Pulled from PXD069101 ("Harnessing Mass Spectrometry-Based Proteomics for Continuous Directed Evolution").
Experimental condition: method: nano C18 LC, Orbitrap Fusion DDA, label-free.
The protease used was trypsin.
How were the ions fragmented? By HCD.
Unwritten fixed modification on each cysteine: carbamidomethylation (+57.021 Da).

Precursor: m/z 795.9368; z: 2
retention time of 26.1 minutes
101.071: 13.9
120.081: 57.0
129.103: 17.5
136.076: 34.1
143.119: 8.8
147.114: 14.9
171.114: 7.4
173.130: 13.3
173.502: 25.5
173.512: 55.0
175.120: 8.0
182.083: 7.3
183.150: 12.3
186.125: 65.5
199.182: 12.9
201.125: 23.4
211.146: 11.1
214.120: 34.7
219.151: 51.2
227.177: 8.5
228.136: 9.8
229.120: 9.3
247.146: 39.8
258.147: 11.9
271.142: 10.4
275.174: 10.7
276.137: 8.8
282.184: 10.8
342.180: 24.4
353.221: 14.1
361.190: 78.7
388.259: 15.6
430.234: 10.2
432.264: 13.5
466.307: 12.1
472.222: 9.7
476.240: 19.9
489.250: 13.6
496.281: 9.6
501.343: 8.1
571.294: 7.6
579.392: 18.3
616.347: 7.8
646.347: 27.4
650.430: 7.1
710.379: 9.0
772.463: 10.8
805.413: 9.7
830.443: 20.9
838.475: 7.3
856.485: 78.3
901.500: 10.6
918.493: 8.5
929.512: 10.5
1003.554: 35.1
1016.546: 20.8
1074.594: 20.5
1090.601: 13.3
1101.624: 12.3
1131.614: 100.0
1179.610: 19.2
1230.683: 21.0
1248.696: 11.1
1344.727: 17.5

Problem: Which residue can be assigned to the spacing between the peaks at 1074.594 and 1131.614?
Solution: The residue matching the gap of 57.020 is glycine (G), residue mass 57.021.

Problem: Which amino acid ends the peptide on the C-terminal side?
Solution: It is lysine (K).

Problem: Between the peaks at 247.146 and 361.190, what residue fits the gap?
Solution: The separation is 114.044, consistent with asparagine (N) at residue mass 114.043.

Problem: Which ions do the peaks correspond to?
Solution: 147.11 y1, 476.24 y4, 646.35 y6, 856.49 y8, 1003.55 y9, 1074.59 y10, 1131.61 y11, 1230.68 y12, 1344.73 y13, 247.15 b2, 361.19 b3, 129.10 y1-H2O, 838.48 y8-H2O, 571.29 b6-NH3, 219.15 a2, 143.12 IG-CO internal, 171.11 IG internal, 183.15 PI-CO internal, 186.13 VN-CO internal, 201.13 ID-CO internal, 211.15 PI internal, 214.12 VN internal, 228.14 VGA internal, 229.12 ID internal, 271.14 NVG internal, 276.14 GAF internal, 342.18 NVGA internal, 496.28 PIGID internal, 120.08 imm(F)

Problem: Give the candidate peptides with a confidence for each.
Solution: FVNVGAFPIGIDVDK
Reliability: high

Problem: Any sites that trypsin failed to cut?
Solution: No, none.